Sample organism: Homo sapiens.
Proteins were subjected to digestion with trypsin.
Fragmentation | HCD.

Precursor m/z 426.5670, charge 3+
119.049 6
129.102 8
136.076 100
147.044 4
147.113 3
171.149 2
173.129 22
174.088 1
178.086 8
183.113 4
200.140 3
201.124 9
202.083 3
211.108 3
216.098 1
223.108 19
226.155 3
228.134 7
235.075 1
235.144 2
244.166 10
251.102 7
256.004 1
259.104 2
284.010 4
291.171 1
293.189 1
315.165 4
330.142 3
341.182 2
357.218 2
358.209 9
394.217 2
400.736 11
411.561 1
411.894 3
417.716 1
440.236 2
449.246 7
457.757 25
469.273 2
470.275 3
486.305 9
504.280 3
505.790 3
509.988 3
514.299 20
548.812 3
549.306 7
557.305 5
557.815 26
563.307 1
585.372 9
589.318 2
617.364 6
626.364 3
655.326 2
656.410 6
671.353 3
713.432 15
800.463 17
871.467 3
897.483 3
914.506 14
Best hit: YSLNSGAVKNPK 0.99
Elemental formula: C56H92N16O18
Monoisotopic mass: 1276.6776 Da
Backbone bonds with an ion: 11 of 11
Order not shown by the fragments: none
Assignments: 136.076 = Imm-Y | 557.815 = y(11)^2 | 457.757 = y(9)^2 | 173.129 = int. SL-28 | 514.299 = y(10)^2 | 223.108 = a(2) | 800.463 = y(8) | 713.432 = y(7) | 914.506 = y(9) | 400.736 = y(8)^2 | 244.166 = y(2) | 201.124 = int. SL | 486.305 = y(4) | 358.209 = y(3) | 585.372 = y(5) | 129.102 = y(1)-18 | 449.246 = y(9)-17^2 | 549.306 = y(11)-17^2 | 251.102 = b(2) | 228.134 = int. LN | 656.410 = y(6) | 183.113 = int. SL-18 | 315.165 = int. SLN | 200.140 = int. LN-28 | 202.083 = int. NS | 147.113 = y(1) | 897.483 = y(9)-17 | 330.142 = int. NSGA | 226.155 = y(2)-18 | 548.812 = y(11)-18^2 | 505.790 = y(10)-17^2 | 357.218 = y(7)^2 | 341.182 = y(3)-17 | 235.144 = y(4)-17^2 | 259.104 = int. NSG | 469.273 = y(4)-17 | 174.088 = int. NS-28 | 216.098 = int. SGA | 293.189 = y(5)^2